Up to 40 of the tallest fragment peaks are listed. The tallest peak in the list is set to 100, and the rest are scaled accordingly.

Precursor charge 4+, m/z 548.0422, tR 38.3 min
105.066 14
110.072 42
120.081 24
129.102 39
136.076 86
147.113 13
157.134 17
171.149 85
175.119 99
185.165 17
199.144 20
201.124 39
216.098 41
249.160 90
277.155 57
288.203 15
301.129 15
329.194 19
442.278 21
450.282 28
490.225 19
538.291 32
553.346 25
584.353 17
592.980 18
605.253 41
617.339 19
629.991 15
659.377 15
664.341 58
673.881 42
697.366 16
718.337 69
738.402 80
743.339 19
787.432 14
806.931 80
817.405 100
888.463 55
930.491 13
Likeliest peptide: VVSQYHELVVQARDDFKR
Estimated probability: 99%
Elemental formula: C97H153N29O29
Monoisotopic mass: 2188.1389 Da
Error: +0.4 ppm
Bonds covered: 9 of 17
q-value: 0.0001
From protein: MICOS complex subunit MIC60 (IMMT, Q16891)
Position in protein: 354-371
Organism: Homo sapiens
Neutral mass: 2188.140 Da
Residues whose order the peaks leave open: S3-Q4, V9-D15, F16-K17
Assignments: 110.072 (imm(H)), 120.081 (imm(F)), 136.076 (imm(Y)), 171.149 (a2), 175.119 (y1), 199.144 (b2), 216.098 (internal SQ), 301.129 (internal YH), 450.282 (y3), 538.291 (y13(3+)), 617.339 (y10(2+)), 664.341 (y16(3+)), 673.881 (y11(2+)), 697.366 (y17(3+)), 738.402 (y12(2+)), 806.931 (y13(2+)), 888.463 (y14(2+))

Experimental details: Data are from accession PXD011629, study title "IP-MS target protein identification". Sample conditions: material: SDS-PAGE gel band of immunoprecipitate; treatment: immunoprecipitation with monoclonal antibody; extract: antibody pull-down, in-gel digest. Enzymatic digestion was performed using trypsin. For these spectra the fragmentation method was HCD.